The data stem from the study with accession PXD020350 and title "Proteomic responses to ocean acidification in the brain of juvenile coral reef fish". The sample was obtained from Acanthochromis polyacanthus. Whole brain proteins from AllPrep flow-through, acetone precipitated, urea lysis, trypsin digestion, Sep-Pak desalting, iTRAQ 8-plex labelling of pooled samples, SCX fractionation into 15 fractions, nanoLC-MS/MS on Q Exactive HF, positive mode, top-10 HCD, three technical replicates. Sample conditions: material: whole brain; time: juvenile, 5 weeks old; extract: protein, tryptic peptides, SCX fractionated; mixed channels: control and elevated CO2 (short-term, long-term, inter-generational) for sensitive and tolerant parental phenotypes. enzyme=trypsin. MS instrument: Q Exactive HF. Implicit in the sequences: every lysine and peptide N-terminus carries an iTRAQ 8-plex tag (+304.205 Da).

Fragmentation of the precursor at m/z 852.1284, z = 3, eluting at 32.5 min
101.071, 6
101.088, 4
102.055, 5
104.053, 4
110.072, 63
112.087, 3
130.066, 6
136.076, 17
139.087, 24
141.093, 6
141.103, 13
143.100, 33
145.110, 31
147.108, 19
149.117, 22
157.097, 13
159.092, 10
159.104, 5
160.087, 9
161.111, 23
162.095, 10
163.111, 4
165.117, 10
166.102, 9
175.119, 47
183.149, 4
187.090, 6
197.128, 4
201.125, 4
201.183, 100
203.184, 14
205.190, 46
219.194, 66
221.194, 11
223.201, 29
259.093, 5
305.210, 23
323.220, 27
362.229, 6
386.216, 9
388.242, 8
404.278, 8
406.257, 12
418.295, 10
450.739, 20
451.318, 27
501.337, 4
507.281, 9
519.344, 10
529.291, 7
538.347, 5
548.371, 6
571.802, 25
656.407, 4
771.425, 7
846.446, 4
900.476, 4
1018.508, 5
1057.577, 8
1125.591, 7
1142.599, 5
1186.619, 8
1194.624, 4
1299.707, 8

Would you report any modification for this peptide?
No, none.

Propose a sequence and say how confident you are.
TLHDELEIIEGMKFDR (confidence 0.99)

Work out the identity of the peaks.
110.072 = immonium H; 175.119 = y1; 571.802 = b7^2+; 305.210 = intact tag; 450.739 = b5^2+; 406.257 = b1; 519.344 = b2; 507.281 = b6^2+; 386.216 = b4^2+; 1186.619 = y7; 1057.577 = y6; 1299.707 = y8; 529.291 = y6^2+; 771.425 = b4; 102.055 = immonium E; 1142.599 = b7; 846.446 = prec-17^3+; 656.407 = b3; 104.053 = immonium M; 900.476 = b5; 501.337 = b2-18; 112.087 = immonium R-17

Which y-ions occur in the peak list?
y1, y6, y7 and y8.

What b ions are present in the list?
b1, b2, b3, b4, b5, b6 and b7.